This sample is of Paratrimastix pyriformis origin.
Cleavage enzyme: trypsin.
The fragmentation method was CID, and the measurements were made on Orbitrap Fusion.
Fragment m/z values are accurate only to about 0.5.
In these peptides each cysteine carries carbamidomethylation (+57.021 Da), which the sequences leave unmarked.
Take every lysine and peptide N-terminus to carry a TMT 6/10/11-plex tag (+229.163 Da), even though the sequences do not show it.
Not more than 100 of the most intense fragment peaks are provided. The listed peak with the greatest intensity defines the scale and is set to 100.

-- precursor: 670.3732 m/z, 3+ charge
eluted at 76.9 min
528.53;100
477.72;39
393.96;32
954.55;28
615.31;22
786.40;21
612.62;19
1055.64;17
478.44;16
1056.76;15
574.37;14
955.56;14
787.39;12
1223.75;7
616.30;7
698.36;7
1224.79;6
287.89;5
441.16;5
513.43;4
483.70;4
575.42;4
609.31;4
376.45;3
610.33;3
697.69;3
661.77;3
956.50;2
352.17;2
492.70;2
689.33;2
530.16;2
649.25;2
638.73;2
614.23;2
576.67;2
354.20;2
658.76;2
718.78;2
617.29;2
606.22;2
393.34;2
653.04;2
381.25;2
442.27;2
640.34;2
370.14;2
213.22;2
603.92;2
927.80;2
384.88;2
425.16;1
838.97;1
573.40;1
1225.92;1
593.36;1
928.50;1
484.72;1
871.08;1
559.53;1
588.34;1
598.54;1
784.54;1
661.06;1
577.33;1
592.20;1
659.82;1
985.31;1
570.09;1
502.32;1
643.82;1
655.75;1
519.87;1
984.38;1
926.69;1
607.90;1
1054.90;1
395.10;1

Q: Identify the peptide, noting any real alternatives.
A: NSAIPASNAPAPDPTK
Reliability: 99%
Competing matches: none found

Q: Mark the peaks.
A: {"376.45": "y1 +K", "574.37": "y3 +PT", "287.89": "y3++", "786.40": "y5 +PD", "393.96": "y5++", "954.55": "y7 +PA", "513.43": "y8++ +A", "649.25": "y11++ +ASN", "615.31": "b4", "1055.64": "b9", "528.53": "b9++", "1223.75": "b11 +PA", "612.62": "b11++", "477.72": "y7++ or y2", "575.42": "y3 isotope", "616.30": "b4 isotope", "787.39": "y5 isotope", "955.56": "y7 isotope", "1224.79": "b11 isotope"}